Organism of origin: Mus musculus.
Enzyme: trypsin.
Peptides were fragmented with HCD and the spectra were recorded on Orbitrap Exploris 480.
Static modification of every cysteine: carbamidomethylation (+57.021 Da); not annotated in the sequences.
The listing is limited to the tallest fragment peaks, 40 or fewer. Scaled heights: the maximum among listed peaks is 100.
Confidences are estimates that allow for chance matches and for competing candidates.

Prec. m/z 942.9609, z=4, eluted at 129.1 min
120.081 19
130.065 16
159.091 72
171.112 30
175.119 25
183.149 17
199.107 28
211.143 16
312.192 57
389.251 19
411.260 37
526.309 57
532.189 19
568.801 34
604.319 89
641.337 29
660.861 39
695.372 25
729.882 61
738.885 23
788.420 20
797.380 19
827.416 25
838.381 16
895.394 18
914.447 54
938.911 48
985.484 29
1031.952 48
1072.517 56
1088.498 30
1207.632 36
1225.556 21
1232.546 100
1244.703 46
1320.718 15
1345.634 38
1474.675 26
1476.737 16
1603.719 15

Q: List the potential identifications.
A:
1) TPLVTLSGHTEAISSVLWSDAEEICSASWDHTIR	99%

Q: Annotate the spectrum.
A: 1232.546 -> y(10), 604.319 -> b(12)(2+), 159.091 -> immonium W, 526.309 -> y(4), 312.192 -> b(3), 1072.517 -> y(9), 914.447 -> y(7), 1031.952 -> y(17)(2+), 938.911 -> y(16)(2+), 660.861 -> b(13)(2+), 1345.634 -> y(11), 411.260 -> b(4), 1207.632 -> b(12), 568.801 -> b(11)(2+), 1088.498 -> y(18)(2+), 171.112 -> a(2), 985.484 -> y(8), 641.337 -> y(5), 199.107 -> b(2), 1474.675 -> y(12), 695.372 -> b(14)-H2O(2+), 827.416 -> y(6), 175.119 -> y(1), 738.885 -> b(15)-H2O(2+), 788.420 -> b(16)-H2O(2+), 389.251 -> y(3), 895.394 -> y(15)(2+), 183.149 -> internal PL-CO, 211.143 -> internal PL, 1320.718 -> b(13), 1603.719 -> y(13)

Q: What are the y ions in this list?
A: y1, y3, y4, y5, y6, y7, y8, y9, y10, y11, y12, y13, y15, y16, y17 and y18.